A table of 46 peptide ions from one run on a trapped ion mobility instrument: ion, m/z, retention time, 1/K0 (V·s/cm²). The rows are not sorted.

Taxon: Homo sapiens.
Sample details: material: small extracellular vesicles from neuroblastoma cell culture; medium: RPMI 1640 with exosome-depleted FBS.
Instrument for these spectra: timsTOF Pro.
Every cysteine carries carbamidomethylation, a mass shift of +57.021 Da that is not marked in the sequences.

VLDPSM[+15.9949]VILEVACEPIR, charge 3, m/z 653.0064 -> 1/K0 0.923, RT 53.6 min
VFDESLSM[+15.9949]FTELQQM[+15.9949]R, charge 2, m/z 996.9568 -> 1/K0 1.144, RT 40.9 min
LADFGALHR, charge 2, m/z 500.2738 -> 1/K0 0.854, RT 21.0 min
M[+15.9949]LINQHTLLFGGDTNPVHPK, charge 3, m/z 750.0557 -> 1/K0 0.990, RT 31.3 min
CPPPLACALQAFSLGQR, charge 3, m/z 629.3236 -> 1/K0 0.889, RT 52.0 min
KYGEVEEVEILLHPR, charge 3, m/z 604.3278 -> 1/K0 0.898, RT 36.0 min
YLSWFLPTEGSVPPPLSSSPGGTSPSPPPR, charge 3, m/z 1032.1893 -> 1/K0 1.013, RT 52.8 min
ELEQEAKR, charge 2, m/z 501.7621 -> 1/K0 0.846, RT 9.0 min
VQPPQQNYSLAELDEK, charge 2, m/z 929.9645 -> 1/K0 1.123, RT 30.0 min
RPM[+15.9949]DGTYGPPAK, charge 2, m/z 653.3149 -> 1/K0 0.945, RT 9.8 min
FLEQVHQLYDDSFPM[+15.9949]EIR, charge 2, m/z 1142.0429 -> 1/K0 1.273, RT 42.5 min
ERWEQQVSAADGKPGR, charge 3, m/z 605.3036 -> 1/K0 0.885, RT 14.1 min
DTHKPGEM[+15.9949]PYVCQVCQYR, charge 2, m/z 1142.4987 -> 1/K0 1.187, RT 19.4 min
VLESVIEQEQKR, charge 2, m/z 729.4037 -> 1/K0 1.045, RT 19.7 min
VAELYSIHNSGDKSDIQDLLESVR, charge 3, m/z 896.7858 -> 1/K0 1.032, RT 41.6 min
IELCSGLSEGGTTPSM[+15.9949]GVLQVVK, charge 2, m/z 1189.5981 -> 1/K0 1.262, RT 40.5 min
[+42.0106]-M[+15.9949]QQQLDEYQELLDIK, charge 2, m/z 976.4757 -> 1/K0 1.176, RT 48.7 min
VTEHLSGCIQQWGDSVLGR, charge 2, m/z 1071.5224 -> 1/K0 1.200, RT 38.3 min
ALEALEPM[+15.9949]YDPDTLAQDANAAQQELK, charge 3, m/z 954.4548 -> 1/K0 1.124, RT 45.7 min
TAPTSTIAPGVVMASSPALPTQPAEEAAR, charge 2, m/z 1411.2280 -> 1/K0 1.401, RT 40.3 min
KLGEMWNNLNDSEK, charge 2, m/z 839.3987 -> 1/K0 1.061, RT 25.4 min
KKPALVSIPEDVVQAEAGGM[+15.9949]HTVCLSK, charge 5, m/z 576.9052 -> 1/K0 0.889, RT 34.1 min
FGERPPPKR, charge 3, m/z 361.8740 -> 1/K0 0.698, RT 9.0 min
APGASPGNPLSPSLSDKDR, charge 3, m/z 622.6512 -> 1/K0 0.896, RT 21.0 min
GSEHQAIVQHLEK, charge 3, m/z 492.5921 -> 1/K0 0.789, RT 11.4 min
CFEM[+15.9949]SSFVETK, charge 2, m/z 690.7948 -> 1/K0 0.974, RT 23.5 min
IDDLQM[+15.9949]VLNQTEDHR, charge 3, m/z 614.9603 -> 1/K0 0.853, RT 32.5 min
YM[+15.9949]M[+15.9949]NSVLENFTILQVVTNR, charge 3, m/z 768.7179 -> 1/K0 0.999, RT 54.6 min
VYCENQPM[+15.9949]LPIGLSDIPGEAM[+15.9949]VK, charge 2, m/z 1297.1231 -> 1/K0 1.326, RT 45.1 min
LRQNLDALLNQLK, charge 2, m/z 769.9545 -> 1/K0 1.072, RT 38.1 min
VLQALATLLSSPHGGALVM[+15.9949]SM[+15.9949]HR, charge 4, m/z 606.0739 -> 1/K0 0.916, RT 41.3 min
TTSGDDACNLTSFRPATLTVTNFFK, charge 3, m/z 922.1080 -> 1/K0 0.994, RT 48.3 min
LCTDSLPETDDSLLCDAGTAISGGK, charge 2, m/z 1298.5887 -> 1/K0 1.334, RT 45.3 min
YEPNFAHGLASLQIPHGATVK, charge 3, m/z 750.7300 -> 1/K0 1.021, RT 35.5 min
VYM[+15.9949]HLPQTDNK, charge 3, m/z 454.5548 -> 1/K0 0.738, RT 11.6 min
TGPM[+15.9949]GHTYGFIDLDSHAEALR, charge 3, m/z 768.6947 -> 1/K0 1.018, RT 31.9 min
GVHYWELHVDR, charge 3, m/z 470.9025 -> 1/K0 0.787, RT 23.3 min
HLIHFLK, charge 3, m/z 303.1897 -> 1/K0 0.699, RT 17.4 min
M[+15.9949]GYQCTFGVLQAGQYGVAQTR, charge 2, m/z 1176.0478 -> 1/K0 1.239, RT 37.9 min
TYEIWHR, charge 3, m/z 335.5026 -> 1/K0 0.683, RT 19.5 min
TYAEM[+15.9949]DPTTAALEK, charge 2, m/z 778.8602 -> 1/K0 1.020, RT 21.6 min
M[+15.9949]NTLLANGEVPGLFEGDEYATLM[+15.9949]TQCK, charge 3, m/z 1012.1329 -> 1/K0 1.155, RT 48.0 min
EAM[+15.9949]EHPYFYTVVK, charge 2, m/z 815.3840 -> 1/K0 1.084, RT 26.6 min
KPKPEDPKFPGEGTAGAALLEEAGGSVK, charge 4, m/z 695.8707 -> 1/K0 1.016, RT 31.9 min
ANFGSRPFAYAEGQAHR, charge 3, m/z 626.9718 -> 1/K0 0.902, RT 20.0 min
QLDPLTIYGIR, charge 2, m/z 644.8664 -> 1/K0 0.927, RT 43.3 min